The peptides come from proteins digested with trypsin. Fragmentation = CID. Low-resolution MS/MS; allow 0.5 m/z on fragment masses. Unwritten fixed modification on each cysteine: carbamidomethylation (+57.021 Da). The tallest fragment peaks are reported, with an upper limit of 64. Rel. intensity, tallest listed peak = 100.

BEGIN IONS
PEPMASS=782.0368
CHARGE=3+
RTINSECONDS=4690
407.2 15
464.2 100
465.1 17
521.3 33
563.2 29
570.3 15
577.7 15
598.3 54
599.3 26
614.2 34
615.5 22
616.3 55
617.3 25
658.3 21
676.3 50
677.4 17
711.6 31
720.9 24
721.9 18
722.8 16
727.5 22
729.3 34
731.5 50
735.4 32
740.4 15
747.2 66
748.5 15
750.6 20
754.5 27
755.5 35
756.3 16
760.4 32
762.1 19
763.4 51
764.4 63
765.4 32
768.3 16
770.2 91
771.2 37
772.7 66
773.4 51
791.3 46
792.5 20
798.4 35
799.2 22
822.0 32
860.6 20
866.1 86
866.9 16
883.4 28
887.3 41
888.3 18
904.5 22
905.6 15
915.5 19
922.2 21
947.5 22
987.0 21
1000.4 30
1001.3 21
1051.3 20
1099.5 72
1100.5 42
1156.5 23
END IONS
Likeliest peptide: GWQEIGVIEEEGLLDEEDQR - 90%
Modifications: none
Formula: C100H154N26O39
Theoretical neutral mass: 2343.0866 Da
Bonds covered: 8 of 19
Ions assigned: 614.2: b5; 676.3: y5; 677.4: y5 M+1; 720.9: b13^2; 731.5: y12^2; 768.3: b14-H2O^2; 770.2: b7; 771.2: b7 M+1; 791.3: y6; 866.1: y15^2; 883.4: b8; 904.5: y7; 905.6: y7 M+1; 987.0: y17^2; 1051.3: y18^2